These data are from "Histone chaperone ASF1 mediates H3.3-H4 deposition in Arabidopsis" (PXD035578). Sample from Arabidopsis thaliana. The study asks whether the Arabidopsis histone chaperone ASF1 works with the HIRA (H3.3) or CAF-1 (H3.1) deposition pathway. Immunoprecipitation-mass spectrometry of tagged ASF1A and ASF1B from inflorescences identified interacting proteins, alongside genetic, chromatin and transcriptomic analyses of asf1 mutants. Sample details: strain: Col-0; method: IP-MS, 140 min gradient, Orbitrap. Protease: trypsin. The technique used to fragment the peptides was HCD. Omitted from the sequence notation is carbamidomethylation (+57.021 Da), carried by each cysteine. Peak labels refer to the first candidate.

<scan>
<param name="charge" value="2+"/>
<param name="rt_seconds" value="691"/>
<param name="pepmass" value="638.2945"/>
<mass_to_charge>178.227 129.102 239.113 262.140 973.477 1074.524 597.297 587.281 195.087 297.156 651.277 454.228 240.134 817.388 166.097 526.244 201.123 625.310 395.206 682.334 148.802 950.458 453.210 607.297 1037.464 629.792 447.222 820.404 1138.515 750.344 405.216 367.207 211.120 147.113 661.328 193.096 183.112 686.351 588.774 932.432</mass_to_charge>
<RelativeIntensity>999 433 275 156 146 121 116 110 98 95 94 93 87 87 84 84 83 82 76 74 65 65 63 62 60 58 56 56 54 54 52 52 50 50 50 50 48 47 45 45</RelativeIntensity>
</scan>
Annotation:
211.120  a2
239.113  b2
262.140  y2
367.207  a4
395.206  b4
447.222  y4
526.244  b5
587.281  y6-CH4SO
607.297  b6-H2O
625.310  b6
651.277  y6
682.334  b7
686.351  y7-CH4SO
750.344  y7
817.388  y8-CH4SO
973.477  y10-CH4SO
1074.524  y11-CH4SO
1138.515  y11
Proposed sequence: HTGVMVGM(+15.99)GQKD
Confidence: 0.99
Elemental formula: C51H86N16O18S2; Theoretical neutral mass: 1274.5747 Da; Mass error: -0.2 ppm; Intensity explained: 38%; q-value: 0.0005; Specificity: one end was not made by the enzyme